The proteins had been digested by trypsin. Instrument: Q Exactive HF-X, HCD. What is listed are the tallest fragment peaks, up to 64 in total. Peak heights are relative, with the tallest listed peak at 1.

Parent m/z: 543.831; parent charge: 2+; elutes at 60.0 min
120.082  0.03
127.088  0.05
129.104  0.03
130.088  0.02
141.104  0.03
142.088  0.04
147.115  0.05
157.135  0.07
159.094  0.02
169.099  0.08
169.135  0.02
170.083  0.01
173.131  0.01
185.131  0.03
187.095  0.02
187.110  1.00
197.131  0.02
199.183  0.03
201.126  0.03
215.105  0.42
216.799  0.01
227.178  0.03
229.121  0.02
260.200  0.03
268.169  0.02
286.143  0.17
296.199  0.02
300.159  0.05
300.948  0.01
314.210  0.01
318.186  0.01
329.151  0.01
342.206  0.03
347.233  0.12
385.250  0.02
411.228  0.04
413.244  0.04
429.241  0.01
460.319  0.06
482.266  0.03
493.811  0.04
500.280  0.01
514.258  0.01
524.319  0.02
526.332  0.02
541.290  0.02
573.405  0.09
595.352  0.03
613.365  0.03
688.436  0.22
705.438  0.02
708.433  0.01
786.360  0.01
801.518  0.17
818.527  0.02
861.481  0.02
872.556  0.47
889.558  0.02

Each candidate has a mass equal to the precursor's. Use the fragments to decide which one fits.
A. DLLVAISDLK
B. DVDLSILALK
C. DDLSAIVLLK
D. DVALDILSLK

D

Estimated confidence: 0.99
Fragment ions: 147.115 [y1], 260.200 [y2], 347.233 [y3], 460.319 [y4], 573.405 [y5], 688.436 [y6], 801.518 [y7], 872.556 [y8], 215.105 [b2], 286.143 [b3], 514.258 [b5], 129.104 [y1-H2O], 130.088 [y1-NH3], 187.110 [a2], 157.135 [internal AL-CO], 173.131 [internal LS-CO], 185.131 [internal AL], 199.183 [internal IL-CO], 201.126 [internal LS], 227.178 [internal IL], 229.121 [internal LD], 296.199 [internal ILS-H2O], 300.159 [internal ALD], 314.210 [internal ILS], 342.206 [internal LDI], 413.244 [internal ALDI], 429.241 [internal DILS]